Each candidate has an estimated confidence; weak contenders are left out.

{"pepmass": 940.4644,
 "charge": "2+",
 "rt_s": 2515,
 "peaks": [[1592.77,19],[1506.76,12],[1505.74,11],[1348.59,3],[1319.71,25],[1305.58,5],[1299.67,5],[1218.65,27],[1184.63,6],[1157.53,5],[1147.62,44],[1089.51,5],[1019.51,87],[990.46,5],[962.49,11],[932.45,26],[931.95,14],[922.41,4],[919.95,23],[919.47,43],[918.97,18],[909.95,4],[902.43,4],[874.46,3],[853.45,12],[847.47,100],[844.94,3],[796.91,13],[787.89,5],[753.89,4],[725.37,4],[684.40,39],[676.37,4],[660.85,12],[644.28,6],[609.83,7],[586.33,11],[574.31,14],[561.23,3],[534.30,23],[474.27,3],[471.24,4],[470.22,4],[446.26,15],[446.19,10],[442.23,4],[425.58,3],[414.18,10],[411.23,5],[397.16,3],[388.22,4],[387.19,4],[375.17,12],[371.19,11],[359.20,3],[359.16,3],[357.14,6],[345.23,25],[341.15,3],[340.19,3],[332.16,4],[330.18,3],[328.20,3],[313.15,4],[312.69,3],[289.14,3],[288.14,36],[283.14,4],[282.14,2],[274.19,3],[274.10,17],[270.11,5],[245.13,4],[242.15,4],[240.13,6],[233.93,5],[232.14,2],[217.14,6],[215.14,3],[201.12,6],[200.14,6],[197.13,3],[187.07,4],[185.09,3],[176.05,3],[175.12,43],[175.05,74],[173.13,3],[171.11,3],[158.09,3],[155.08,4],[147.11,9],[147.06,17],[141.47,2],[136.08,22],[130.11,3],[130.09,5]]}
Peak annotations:
mz,ion
175.12,y1
274.19,y2
345.23,y3
474.27,y4
684.40,y6
847.47,y7
962.49,y8
1019.51,y9
1147.62,y10
574.31,y10^2
1218.65,y11
609.83,y11^2
1319.71,y12
1505.74,y14
1592.77,y15
796.91,y15^2
853.45,y16^2
175.05,b1
288.14,b2
375.17,b3
561.23,b5
158.09,y1-NH3
328.20,y3-NH3
787.89,y15-H2O^2
844.94,y16-NH3^2
414.18,b4-H2O
644.28,b6-H2O
147.06,a1
931.95,p-NH3^2
171.11,internal-AV
173.13,internal-LS-CO
187.07,internal-GE
200.14,internal-AK
201.12,internal-LS
274.10,internal-SGE
340.19,internal-PLE
359.16,internal-GETA
387.19,internal-LSGE
411.23,internal-PLEA
136.08,imm(Y)
932.45,p-NH3^2 13C
Proposed sequence: [Carbamyl]-MLSGETAKGDYPLEAVR 0.99
Theoretical neutral mass: 1878.9146 Da
Bonds covered: 14 of 16
Source protein: Pyruvate kinase PKM (PKM, P14618)
Location: 360-376
Protein's organism: Homo sapiens
Neutral mass: 1878.914 Da

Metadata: Origin (species): Homo sapiens. Experimental condition: material: lung tissue; clinical group: lung squamous cell carcinoma tumor; method: label-free LC-MS/MS, Q Exactive, basic reversed-phase fractionation; fraction: bRPLC fraction 02. Fragmentation type: HCD.